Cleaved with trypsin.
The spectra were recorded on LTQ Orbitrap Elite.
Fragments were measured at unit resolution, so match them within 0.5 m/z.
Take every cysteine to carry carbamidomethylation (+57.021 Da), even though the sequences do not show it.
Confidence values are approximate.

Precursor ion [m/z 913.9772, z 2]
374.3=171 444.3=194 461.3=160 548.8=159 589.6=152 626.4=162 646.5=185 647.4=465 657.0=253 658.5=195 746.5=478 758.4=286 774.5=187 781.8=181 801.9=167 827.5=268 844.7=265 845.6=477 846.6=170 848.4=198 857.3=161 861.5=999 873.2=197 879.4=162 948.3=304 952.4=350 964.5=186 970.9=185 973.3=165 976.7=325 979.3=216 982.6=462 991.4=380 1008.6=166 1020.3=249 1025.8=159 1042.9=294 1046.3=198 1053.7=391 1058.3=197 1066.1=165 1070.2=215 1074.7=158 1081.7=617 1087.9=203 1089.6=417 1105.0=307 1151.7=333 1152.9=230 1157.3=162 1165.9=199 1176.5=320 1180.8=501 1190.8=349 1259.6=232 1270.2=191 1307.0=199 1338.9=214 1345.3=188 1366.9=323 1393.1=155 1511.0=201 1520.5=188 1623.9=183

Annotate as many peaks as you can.
m/z 374.3: y4
m/z 461.3: y5 +S
m/z 647.4: y7 +GE
m/z 746.5: y8 +V
m/z 845.6: y9 +V
m/z 976.7: y10 +M
m/z 1089.6: y11 +L
m/z 1190.8: y12 +T
m/z 982.6: b8
m/z 1081.7: b9 +V
m/z 1180.8: b10 +V
m/z 1366.9: b12 +GE
m/z 1623.9: b15 +SGL
m/z 444.3: y5-NH3
m/z 964.5: b8-H2O
m/z 846.6: y9 13C

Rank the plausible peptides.
RGFEFTLMVVGESGLGK
Match probability: 99%
Alternative assignments: none close

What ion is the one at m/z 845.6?
Identity of m/z 845.6: y9 - the last 9 residues (VVGESGLGK), charge 1+.

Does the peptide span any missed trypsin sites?
The enzyme failed to cut after R1, giving a count of 1.

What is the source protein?
Septin-7 (Septin7, Q9WVC0), residues 46 to 62 (other genes whose proteins hold it: 1).

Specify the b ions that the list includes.
b8, b9, b10, b12 and b15.